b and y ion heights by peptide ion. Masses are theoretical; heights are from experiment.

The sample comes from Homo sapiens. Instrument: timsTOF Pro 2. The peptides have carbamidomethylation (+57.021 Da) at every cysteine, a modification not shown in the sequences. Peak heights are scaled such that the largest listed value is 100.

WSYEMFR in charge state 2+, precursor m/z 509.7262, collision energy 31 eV
453.228	16 "y3",
566.225	22 "b4",
582.270	13 "y4",
745.334	45 "y5",
832.366	100 "y6"

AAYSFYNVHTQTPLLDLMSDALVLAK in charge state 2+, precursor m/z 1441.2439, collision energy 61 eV
331.234	100 "y3",
393.177	69 "b4",
430.302	84 "y4",
614.424	67 "y6",
703.309	70 "b6",
729.451	9 "y7",
816.483	33 "y8",
817.352	57 "b7",
916.420	60 "b8",
947.523	18 "y9",
1053.479	16 "b9",
1060.607	47 "y10",
1282.585	9 "b11",
1383.633	82 "b12",
1599.903	40 "y15"

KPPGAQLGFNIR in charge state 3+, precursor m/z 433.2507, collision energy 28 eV
288.203	20 "y2",
303.672	2 "y5(2+)",
380.229	33 "b4",
402.246	37 "y3",
451.266	27 "b5",
536.799	19 "y10(2+)",
549.314	96 "y4",
579.325	22 "b6",
606.336	100 "y5",
719.420	87 "y6",
749.430	9 "b8",
847.478	14 "y7",
918.516	16 "y8",
975.537	17 "y9"

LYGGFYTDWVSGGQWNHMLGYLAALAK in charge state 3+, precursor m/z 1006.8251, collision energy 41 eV
277.155	68 "b2",
391.198	7 "b4",
538.266	48 "b5",
701.329	32 "b6",
802.377	54 "b7",
908.962	60 "y17(2+)",
917.404	57 "b8",
958.496	71 "y18(2+)",
1050.602	64 "y10",
1051.536	39 "y19(2+)",
1103.483	18 "b9",
1109.049	49 "y20(2+)",
1135.510	7 "b20(2+)",
1159.573	100 "y21(2+)",
1202.552	38 "b10",
1241.105	83 "y22(2+)",
1314.639	43 "y23(2+)",
1343.150	35 "y24(2+)",
1371.660	61 "y25(2+)"